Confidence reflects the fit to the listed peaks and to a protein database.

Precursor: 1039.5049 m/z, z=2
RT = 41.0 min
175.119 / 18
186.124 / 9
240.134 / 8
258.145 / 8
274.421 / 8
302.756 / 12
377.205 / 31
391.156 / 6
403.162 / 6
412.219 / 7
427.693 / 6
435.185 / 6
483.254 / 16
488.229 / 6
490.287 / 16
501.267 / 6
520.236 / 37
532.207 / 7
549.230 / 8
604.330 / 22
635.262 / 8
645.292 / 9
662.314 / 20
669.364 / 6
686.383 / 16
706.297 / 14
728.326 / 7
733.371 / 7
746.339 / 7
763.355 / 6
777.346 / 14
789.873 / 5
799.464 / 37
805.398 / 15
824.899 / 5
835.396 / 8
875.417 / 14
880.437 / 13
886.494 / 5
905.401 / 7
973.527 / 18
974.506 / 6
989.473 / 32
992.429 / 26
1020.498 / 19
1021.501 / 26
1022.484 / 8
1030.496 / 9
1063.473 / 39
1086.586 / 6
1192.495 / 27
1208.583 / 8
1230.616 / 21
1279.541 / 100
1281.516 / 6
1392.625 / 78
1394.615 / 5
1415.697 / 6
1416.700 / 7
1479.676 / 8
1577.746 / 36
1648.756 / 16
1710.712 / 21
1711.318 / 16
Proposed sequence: LGSATAK[+57.0215]LSEASQAADESER
ID confidence: 90%
Precursor error: +1.4 ppm
Share of listed intensity explained: 56%
Backbone bonds with an ion: 15 of 19
Observed mass: 2076.995 Da
Order taken from the database: L1-S3, E17-E19
Annotated peaks: 1279.541 y_12 | 1392.625 y_13 | 1063.473 y_10 | 799.464 b_8 | 520.236 y_4 | 1577.746 y_14 | 1192.495 y_11 | 992.429 y_9 | 175.119 y_1 | 1648.756 y_15 | 686.383 b_7 | 483.254 b_6-H2O | 875.417 y_16++ | 706.297 y_6 | 777.346 y_7 | 1030.496 precursor-H2O++ | 635.262 y_5 | 258.145 b_3 | 835.396 b_17-H2O++ | 240.134 b_3-H2O | 412.219 b_5-H2O | 905.401 y_8 | 1086.586 b_11 | 669.364 b_7-NH3 | 501.267 b_6 | 824.899 y_15++ | 886.494 b_9

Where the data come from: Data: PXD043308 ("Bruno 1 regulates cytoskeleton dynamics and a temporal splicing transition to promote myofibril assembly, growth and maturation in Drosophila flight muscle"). The sample material stems from Drosophila melanogaster. Conditions of this sample: material: flight muscle. The proteins had been digested by trypsin. Measured on Q Exactive HF (HCD).